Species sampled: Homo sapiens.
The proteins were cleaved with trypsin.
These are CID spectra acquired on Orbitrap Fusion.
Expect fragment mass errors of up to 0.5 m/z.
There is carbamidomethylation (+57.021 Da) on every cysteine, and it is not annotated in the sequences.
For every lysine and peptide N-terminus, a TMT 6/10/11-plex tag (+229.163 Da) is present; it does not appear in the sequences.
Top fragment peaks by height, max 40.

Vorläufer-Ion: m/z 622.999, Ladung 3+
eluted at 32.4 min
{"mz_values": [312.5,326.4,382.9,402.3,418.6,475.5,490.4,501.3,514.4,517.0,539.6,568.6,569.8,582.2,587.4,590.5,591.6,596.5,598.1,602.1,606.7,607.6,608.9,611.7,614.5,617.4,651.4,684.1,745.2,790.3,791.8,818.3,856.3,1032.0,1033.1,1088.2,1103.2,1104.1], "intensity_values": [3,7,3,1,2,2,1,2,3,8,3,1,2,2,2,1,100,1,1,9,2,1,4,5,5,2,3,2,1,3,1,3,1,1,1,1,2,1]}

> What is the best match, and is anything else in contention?
  GQVHIANQCEVGGLR (0.99)

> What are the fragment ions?
326.4: b4^2+ | 382.9: b5^2+ | 501.3: y5 | 514.4: b3 | 517.0: y9^2+ | 539.6: b8^2+ | 608.9: y11^2+ | 617.4: parent-H2O^3+ | 651.4: b4

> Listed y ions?
y5, y9 and y11.

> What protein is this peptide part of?
Chordin (CHRD, Q9H2X0), residues 643 to 657.

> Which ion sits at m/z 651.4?
The signal at m/z 651.4 corresponds to b4, namely the first 4 residues (GQVH), charge 1+.

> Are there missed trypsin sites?
No.